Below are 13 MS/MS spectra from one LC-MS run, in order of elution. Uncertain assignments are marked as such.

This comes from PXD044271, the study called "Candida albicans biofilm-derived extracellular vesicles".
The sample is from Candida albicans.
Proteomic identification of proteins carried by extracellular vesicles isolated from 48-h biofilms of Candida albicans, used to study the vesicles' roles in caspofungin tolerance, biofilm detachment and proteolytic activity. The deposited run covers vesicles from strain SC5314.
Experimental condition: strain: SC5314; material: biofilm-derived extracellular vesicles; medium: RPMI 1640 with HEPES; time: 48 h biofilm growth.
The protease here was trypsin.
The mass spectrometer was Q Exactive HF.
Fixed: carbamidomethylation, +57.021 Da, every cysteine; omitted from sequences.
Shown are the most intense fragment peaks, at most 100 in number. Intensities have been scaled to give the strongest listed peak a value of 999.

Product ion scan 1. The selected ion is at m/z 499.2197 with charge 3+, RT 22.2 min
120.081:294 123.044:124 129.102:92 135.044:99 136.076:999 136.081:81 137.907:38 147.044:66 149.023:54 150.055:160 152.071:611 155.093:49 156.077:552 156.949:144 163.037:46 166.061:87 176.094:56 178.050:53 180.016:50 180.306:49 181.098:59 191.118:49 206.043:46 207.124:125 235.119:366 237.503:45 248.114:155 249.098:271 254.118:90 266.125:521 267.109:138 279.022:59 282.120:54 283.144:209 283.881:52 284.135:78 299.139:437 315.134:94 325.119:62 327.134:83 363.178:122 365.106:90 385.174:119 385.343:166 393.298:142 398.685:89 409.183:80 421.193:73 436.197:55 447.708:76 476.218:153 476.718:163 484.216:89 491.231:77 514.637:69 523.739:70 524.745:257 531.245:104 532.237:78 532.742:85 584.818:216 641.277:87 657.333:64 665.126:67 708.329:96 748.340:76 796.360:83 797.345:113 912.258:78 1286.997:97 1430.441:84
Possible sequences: none found

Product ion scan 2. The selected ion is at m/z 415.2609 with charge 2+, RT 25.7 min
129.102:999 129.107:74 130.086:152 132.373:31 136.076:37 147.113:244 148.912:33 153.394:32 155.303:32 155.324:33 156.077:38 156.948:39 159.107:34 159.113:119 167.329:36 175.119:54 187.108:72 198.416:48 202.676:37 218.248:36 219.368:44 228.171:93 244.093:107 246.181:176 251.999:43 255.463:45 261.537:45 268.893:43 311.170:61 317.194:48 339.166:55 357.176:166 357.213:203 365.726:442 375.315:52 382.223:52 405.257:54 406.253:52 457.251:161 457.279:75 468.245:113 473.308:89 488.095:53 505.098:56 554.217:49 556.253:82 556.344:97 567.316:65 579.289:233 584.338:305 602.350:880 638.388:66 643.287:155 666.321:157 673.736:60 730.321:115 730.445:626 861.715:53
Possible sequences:
* VKENIVK (0.75)
* something unlisted (0.25)
Peaks accounted for:
y_1-H2O: 129.102
y_1-NH3: 130.086
y_1: 147.113
b_2: 228.171
EN internal: 244.093
y_2: 246.181
ENI-H2O internal: 339.166
ENI internal: 357.176
b_3: 357.213
y_6 2+: 365.726
prec-H2O 2+: 406.253
y_4: 473.308
a_5: 556.344
b_5-NH3: 567.316
b_5: 584.338
y_5: 602.350
y_6: 730.445

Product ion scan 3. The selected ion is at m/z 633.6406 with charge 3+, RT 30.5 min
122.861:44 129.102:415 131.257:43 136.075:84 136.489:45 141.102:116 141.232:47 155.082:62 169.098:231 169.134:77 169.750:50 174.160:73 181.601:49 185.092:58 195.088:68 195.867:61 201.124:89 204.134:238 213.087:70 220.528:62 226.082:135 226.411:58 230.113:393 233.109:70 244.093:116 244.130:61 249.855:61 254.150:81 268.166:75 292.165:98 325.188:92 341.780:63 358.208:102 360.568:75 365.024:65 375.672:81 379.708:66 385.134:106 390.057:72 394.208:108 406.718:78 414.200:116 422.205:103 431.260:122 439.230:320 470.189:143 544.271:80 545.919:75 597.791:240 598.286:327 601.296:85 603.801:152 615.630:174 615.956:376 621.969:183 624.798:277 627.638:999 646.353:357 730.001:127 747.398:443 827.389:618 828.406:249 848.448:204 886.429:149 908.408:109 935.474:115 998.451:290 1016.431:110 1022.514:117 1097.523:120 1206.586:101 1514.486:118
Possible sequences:
* QDGTYKPSSSTTSQNLGK (0.99)
Elemental formula: C78H127N23O32; Calculated monoisotopic mass: 1897.9017 Da; Precursor mass error: -0.9 ppm; Cleavages seen: 9 of 17; Protein: Secreted aspartic protease 8 (SAP8, Q5AEM6); Position in protein: 136-153
Peaks accounted for:
y_1-H2O: 129.102
imm. Y: 136.075
y_2: 204.134
b_2-H2O: 226.082
b_2: 244.093
b_4-NH3: 385.134
y_4: 431.260
y_12 2+: 603.801
prec-H2O 3+: 627.638
y_6: 646.353
y_7: 747.398
y_16 2+: 828.406
y_8: 848.448
y_9: 935.474
y_10: 1022.514
y_12: 1206.586

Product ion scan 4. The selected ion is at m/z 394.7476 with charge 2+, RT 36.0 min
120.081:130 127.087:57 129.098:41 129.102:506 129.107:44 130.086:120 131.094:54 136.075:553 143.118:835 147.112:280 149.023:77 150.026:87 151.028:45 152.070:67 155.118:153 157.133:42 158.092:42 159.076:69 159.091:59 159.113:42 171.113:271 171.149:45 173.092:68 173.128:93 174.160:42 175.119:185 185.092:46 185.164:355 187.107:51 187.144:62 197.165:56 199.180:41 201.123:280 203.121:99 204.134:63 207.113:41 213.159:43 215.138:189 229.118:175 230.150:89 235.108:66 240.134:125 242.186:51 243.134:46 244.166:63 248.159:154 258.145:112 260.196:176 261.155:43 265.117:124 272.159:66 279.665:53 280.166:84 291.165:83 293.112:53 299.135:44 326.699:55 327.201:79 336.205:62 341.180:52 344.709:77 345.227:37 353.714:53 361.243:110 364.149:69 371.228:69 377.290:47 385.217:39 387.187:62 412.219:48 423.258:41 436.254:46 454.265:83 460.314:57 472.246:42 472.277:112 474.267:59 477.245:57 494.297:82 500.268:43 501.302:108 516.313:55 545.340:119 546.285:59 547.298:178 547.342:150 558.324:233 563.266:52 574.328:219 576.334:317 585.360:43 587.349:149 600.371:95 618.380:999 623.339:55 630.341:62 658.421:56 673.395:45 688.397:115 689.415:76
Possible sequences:
* AVASVLTK (0.95)
Elemental formula: C35H65N9O11; Calculated monoisotopic mass: 787.4804 Da; Precursor mass error: +0.4 ppm; Cleavages seen: 6 of 7; Protein: K Homology domain-containing protein (CAALFM_C111860WA, A0A1D8PF90); Position in protein: 425-432
Peaks accounted for:
y_1-H2O: 129.102
y_1-NH3: 130.086
a_2: 143.118
y_1: 147.112
b_2: 171.113
y_2-H2O: 230.150
VAS-H2O internal: 240.134
y_2: 248.159
VAS internal: 258.145
y_3: 361.243
ASVL internal: 371.228
y_4: 460.314
y_5: 547.342
y_6-H2O: 600.371
y_6: 618.380

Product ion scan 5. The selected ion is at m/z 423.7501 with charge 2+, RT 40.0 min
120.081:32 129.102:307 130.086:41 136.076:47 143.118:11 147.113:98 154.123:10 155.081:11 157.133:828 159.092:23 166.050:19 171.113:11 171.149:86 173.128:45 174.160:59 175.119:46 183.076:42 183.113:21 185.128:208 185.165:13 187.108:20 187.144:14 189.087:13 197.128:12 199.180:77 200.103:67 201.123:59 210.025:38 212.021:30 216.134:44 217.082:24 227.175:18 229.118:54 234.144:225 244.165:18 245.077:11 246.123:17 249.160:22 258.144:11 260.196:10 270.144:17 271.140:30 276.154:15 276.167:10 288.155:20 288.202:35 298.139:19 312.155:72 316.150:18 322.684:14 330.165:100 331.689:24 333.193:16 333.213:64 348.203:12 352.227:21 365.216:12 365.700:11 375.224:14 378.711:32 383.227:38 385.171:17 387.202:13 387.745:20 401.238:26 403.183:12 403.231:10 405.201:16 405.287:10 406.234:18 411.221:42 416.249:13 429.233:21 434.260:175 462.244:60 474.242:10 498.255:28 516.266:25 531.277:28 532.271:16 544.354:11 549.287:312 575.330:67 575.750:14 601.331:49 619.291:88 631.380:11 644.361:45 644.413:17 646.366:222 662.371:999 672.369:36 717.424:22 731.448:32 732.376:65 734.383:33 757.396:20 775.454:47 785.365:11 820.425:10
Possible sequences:
* AIIDTVSK (0.99)
Elemental formula: C37H67N9O13; Calculated monoisotopic mass: 845.4858 Da; Precursor mass error: -0.2 ppm; Cleavages seen: 7 of 7; Protein: Isocitrate dehydrogenase [NADP] (FOB64_000046, A0A8H6C695); Position in protein: 364-371
Peaks accounted for:
y_1-H2O: 129.102
y_1-NH3: 130.086
y_1: 147.113
a_2: 157.133
TV-CO internal: 173.128
TV-H2O internal: 183.113
b_2: 185.128
VS internal: 187.108
DT-CO internal: 189.087
II-CO internal: 199.180
TV internal: 201.123
y_2-H2O: 216.134
DT internal: 217.082
II internal: 227.175
ID internal: 229.118
y_2: 234.144
TVS-H2O internal: 270.144
TVS internal: 288.155
DTV-H2O internal: 298.139
IDT-H2O internal: 312.155
DTV internal: 316.150
y_6-H2O 2+: 322.684
IDT internal: 330.165
y_6 2+: 331.689
y_3: 333.213
DTVS internal: 403.183
y_4-H2O: 416.249
IDTV internal: 429.233
y_4: 434.260
y_5-H2O: 531.277
y_5: 549.287
y_6-H2O: 644.361
y_6: 662.371
y_7: 775.454

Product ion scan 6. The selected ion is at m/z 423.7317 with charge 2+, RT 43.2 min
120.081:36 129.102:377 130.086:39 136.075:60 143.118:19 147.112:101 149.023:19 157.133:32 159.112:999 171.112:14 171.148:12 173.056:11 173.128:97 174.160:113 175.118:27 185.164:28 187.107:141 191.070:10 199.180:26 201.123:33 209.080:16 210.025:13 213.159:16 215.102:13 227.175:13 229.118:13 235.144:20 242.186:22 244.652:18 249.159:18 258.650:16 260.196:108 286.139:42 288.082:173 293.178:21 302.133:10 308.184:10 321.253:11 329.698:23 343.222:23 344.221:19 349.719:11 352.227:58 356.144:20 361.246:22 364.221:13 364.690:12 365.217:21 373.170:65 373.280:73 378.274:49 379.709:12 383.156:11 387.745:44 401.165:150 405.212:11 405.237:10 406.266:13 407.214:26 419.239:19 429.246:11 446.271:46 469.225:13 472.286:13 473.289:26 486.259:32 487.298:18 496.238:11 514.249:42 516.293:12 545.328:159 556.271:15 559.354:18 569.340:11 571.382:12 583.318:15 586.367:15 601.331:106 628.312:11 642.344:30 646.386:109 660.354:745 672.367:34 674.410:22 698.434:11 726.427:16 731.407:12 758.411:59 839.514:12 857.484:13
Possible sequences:
* SVDGDLLK (0.65)
* something unlisted (0.35)
Peaks accounted for:
y_1-H2O: 129.102
y_1-NH3: 130.086
y_1: 147.112
a_2: 159.112
DG internal: 173.056
b_2: 187.107
LL-CO internal: 199.180
DL-CO internal: 201.123
VD internal: 215.102
LL internal: 227.175
DL internal: 229.118
y_2-H2O: 242.186
y_2: 260.196
GDL internal: 286.139
DGD internal: 288.082
b_3: 302.133
y_3: 373.280
DGDL internal: 401.165
y_5: 545.328
y_6-H2O: 642.344
y_6: 660.354

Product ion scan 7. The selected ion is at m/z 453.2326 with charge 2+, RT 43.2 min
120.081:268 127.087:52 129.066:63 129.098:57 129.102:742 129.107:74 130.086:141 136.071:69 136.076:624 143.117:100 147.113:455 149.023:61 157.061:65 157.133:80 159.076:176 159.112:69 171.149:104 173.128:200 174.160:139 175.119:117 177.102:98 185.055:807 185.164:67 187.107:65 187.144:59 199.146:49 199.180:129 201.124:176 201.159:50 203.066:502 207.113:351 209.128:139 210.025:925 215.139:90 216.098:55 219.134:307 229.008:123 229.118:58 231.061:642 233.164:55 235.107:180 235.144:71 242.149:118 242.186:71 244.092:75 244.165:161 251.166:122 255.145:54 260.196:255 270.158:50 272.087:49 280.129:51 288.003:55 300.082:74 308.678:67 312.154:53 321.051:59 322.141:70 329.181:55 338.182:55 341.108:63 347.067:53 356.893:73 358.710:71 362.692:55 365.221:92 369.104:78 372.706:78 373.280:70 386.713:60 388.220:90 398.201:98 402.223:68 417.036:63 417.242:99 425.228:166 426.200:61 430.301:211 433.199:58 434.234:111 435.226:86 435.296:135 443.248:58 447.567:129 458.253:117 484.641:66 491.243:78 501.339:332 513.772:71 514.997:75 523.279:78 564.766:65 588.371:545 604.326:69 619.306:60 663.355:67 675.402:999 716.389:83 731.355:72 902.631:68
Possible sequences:
* DDSSAGLLK (0.99)
Elemental formula: C37H64N10O16; Calculated monoisotopic mass: 904.4502 Da; Precursor mass error: +0.5 ppm; Cleavages seen: 7 of 8; Protein: Pleiotropic ABC efflux transporter of multiple drugs CDR1 (CDR1, Q5ANA3); Position in protein: 57-65
Peaks accounted for:
y_1-H2O: 129.102
y_1-NH3: 130.086
y_1: 147.113
a_2: 203.066
SAG internal: 216.098
b_2: 231.061
AGL internal: 242.149
y_2-H2O: 242.186
y_2: 260.196
b_3-H2O: 300.082
SAGL internal: 329.181
y_3: 373.280
y_8-H2O 2+: 386.713
y_4: 430.301
y_5: 501.339
y_6: 588.371
y_7: 675.402

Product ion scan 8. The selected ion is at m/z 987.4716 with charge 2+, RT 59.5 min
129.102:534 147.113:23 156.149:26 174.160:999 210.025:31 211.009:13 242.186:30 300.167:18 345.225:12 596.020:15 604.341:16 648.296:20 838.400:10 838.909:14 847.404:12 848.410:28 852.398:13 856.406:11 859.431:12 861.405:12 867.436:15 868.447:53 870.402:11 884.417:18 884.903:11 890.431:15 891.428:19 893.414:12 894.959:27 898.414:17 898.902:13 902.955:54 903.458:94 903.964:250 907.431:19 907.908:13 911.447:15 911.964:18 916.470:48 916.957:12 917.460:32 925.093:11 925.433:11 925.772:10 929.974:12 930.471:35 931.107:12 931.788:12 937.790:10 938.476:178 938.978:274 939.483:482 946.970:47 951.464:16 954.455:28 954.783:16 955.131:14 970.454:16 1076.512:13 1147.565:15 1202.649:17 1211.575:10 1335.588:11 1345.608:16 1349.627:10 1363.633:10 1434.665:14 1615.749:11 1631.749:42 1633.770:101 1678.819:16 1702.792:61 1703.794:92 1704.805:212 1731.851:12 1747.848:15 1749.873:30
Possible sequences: unidentified

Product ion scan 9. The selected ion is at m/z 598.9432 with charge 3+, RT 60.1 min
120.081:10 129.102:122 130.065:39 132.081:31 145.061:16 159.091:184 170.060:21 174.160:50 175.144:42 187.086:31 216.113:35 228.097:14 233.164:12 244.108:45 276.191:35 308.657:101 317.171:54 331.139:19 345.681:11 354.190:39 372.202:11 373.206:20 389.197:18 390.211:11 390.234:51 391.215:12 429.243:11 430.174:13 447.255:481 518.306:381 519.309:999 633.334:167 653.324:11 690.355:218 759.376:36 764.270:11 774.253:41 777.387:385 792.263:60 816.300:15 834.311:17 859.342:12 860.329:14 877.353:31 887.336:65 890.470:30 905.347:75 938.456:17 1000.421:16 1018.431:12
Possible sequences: no peptide assigned

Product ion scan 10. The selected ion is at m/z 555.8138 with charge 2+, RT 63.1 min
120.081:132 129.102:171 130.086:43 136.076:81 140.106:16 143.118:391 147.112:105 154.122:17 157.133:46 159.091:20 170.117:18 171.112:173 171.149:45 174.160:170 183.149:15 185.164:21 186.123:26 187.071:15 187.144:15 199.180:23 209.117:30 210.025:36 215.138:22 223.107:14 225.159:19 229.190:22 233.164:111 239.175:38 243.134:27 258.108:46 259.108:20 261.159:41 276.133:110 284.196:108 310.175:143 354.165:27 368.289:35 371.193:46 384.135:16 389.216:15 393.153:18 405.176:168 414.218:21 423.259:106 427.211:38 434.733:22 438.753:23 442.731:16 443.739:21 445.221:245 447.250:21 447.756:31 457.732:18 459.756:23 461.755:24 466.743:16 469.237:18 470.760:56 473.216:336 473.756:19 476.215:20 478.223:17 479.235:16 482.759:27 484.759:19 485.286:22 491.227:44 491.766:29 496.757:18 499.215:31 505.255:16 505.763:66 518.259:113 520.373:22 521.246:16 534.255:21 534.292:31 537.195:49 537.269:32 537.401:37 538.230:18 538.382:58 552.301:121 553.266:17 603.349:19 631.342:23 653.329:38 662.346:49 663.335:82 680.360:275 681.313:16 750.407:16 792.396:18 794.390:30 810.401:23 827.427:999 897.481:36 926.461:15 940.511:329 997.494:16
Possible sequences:
* GLIFQELYK (0.99)
Elemental formula: C54H83N11O14; Calculated monoisotopic mass: 1109.6121 Da; Precursor mass error: +0.9 ppm; Cleavages seen: 7 of 8
Peaks accounted for:
imm. F: 120.081
y_1-H2O: 129.102
y_1-NH3: 130.086
imm. Y: 136.076
a_2: 143.118
y_1: 147.112
b_2: 171.112
EL-CO internal: 215.138
IF-CO internal: 233.164
EL internal: 243.134
QE internal: 258.108
IF internal: 261.159
FQ internal: 276.133
b_3: 284.196
y_2: 310.175
QEL internal: 371.193
IFQ internal: 389.216
FQE internal: 405.176
y_6 2+: 414.218
y_3: 423.259
y_7-H2O 2+: 461.755
y_7 2+: 470.760
IFQE internal: 518.259
QELY internal: 534.255
y_4-H2O: 534.292
y_4: 552.301
y_5-H2O: 662.346
y_5-NH3: 663.335
y_5: 680.360
y_6-NH3: 810.401
y_6: 827.427
y_7: 940.511

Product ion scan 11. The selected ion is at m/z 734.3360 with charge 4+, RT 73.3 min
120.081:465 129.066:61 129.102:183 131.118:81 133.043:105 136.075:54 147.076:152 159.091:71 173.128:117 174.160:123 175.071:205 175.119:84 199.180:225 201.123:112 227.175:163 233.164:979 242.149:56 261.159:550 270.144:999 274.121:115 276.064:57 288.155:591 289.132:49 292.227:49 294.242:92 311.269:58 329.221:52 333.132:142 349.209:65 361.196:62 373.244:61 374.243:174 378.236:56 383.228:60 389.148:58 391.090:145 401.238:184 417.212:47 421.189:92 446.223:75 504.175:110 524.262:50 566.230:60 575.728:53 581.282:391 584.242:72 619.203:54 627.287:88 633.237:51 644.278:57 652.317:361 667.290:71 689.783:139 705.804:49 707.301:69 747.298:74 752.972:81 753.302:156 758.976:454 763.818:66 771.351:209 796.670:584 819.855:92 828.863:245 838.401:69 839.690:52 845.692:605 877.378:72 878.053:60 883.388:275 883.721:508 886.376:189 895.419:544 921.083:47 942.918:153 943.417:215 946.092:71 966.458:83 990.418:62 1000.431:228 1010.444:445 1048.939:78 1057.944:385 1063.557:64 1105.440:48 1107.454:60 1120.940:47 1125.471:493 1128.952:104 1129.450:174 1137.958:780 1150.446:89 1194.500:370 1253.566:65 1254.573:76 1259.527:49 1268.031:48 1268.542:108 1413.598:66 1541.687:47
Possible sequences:
* SSILFLCDDLDDKCKNDGWAGYWR (0.90)
Elemental formula: C129H188N34O41S2; Calculated monoisotopic mass: 2933.3113 Da; Precursor mass error: +1.2 ppm; Cleavages seen: 11 of 23; Protein: pH-regulated antigen PRA1 (PRA1, P87020); Position in protein: 109-132
Peaks accounted for:
imm. F: 120.081
imm. C(cam): 133.043
imm. Y: 136.075
a_2: 147.076
imm. W: 159.091
b_2: 175.071
y_1: 175.119
b_3-H2O: 270.144
b_3: 288.155
y_2: 361.196
a_4: 373.244
ILF internal: 374.243
b_4-H2O: 383.228
LCD internal: 389.148
CDD internal: 391.090
b_4: 401.238
FLC internal: 421.189
LCDD internal: 504.175
y_3: 524.262
y_4: 581.282
y_5: 652.317
y_13-NH3 2+: 819.855
y_6: 838.401
y_14-NH3 2+: 877.378
y_7: 895.419
y_8: 1010.444
y_17-NH3 2+: 1048.939
y_9-NH3: 1107.454
y_18-NH3 2+: 1128.952
y_18-NH3 2+ isotope: 1129.450

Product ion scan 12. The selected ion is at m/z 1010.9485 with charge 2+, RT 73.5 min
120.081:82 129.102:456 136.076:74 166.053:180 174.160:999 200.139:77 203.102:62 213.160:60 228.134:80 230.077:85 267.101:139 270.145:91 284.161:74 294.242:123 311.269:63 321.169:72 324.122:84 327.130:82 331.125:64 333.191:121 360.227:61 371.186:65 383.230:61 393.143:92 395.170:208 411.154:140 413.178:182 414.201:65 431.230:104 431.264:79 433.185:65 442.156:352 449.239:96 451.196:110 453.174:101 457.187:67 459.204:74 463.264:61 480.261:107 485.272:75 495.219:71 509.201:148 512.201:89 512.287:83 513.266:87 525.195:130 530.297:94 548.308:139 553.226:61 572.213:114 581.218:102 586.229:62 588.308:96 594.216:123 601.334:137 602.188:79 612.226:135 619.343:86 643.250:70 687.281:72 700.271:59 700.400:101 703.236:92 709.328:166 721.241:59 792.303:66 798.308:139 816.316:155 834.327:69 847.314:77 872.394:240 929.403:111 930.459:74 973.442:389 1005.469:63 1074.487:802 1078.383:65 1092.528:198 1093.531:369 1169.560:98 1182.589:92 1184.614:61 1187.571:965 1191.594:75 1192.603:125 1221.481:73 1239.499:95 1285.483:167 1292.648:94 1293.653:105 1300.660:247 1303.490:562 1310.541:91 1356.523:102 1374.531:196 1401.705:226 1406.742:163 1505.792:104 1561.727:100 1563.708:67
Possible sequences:
* ETGGDCTILTTYNDFWK (0.99)
Elemental formula: C89H129N21O31S; Calculated monoisotopic mass: 2019.8884 Da; Precursor mass error: -2.9 ppm; Cleavages seen: 10 of 16; Protein: Glucan endo-1\3-beta-D-glucosidase (SCW11, A0A1D8PNW1); Position in protein: 472-488
Peaks accounted for:
imm. F: 120.081
y_1-H2O: 129.102
imm. Y: 136.076
a_2: 203.102
GGD internal: 230.077
b_4-H2O: 327.130
TGGD internal: 331.125
y_2: 333.191
YND internal: 393.143
b_5-H2O: 442.156
y_3: 480.261
b_6-H2O: 602.188
b_7-H2O: 703.236
y_5: 709.328
b_7: 721.241
b_8-H2O: 816.316
b_8: 834.327
y_6: 872.394
b_9-H2O: 929.403
y_7: 973.442
y_8: 1074.487
y_9-H2O: 1169.560
y_9: 1187.571
y_10: 1300.660
y_11: 1401.705
y_12: 1561.727

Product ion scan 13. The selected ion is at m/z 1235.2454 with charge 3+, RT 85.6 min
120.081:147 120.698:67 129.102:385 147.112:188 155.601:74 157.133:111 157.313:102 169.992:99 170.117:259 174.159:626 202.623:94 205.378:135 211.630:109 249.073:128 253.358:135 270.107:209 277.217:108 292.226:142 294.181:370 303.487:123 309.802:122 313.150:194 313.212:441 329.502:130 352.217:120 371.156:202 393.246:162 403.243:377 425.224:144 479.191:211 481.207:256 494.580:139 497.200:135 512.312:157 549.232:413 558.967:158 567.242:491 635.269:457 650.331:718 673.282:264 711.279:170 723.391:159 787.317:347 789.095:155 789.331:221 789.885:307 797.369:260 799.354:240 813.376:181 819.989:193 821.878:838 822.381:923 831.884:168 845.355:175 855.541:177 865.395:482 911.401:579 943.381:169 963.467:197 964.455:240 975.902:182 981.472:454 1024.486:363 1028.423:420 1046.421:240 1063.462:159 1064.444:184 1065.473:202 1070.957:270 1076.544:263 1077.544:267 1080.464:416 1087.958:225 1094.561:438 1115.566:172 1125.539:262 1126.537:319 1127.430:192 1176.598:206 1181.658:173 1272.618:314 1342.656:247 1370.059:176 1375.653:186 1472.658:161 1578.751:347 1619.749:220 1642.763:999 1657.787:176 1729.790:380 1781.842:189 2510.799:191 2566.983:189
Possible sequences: no reliable match